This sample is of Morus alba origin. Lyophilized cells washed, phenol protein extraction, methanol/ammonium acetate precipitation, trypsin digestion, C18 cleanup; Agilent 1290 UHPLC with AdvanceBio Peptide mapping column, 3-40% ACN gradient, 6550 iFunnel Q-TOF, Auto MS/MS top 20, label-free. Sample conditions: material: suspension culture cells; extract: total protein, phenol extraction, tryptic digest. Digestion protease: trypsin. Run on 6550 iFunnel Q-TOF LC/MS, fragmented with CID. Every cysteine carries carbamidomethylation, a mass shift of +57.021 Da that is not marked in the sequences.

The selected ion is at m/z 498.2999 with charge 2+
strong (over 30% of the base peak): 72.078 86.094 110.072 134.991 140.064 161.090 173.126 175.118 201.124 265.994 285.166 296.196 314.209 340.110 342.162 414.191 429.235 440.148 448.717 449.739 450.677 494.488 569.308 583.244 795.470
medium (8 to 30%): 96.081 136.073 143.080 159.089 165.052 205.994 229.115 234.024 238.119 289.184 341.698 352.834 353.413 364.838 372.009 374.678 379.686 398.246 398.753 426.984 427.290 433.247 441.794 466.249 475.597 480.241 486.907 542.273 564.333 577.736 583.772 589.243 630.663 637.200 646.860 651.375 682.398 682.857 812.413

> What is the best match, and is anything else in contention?
SLLLHSVAR
Confidence: 90%

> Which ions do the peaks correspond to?
m/z 72.078: imm V
m/z 86.094: imm L/I
m/z 110.072: imm H
m/z 173.126: a2
m/z 175.118: y1
m/z 201.124: b2
m/z 285.166: y5^2
m/z 296.196: b3-H2O
m/z 314.209: b3
m/z 341.698: y6^2
m/z 398.246: y7^2
m/z 427.290: b4
m/z 569.308: y5
m/z 651.375: b6
m/z 682.398: y6
m/z 795.470: y7